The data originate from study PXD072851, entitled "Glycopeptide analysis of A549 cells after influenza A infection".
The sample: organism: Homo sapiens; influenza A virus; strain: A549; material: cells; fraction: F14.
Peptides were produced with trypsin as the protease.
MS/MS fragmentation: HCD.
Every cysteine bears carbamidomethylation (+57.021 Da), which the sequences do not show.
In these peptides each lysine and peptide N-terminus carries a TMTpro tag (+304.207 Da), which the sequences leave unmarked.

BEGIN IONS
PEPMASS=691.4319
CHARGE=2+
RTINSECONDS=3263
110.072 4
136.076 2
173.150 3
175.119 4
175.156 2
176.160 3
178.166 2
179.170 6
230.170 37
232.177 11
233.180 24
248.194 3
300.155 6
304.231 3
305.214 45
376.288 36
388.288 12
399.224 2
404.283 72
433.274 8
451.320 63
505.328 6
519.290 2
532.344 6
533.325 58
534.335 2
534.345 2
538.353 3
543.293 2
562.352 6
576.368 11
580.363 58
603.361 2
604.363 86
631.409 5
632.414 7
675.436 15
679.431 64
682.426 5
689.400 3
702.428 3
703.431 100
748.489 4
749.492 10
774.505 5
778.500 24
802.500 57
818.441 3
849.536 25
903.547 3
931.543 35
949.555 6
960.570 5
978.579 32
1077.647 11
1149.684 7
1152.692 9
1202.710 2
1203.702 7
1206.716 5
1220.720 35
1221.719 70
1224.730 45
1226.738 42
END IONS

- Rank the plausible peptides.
  VEAVVEK
P(correct): 99%

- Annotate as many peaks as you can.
  b4: 703.431
b3: 604.363
b1: 404.283
y3: 679.431
y1: 451.320
b2: 533.325
y2: 580.363
b5: 802.500
intact tag: 305.214
a1: 376.288
b6: 931.543
y6: 978.579
y5: 849.536
y4: 778.500
a4: 675.436
a3: 576.368
a2: 505.328
y2-H2O: 562.352
int(EAV): 300.155
y6-H2O: 960.570
precursor-H2O²⁺: 682.426
a5: 774.505
a6: 903.547
int(EAVV): 399.224

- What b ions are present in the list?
  b1, b2, b3, b4, b5 and b6.

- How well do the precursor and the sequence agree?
  The calculated m/z equals 691.4310; accordingly, the error equals +1.4 ppm.

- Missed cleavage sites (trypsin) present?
  No missed sites.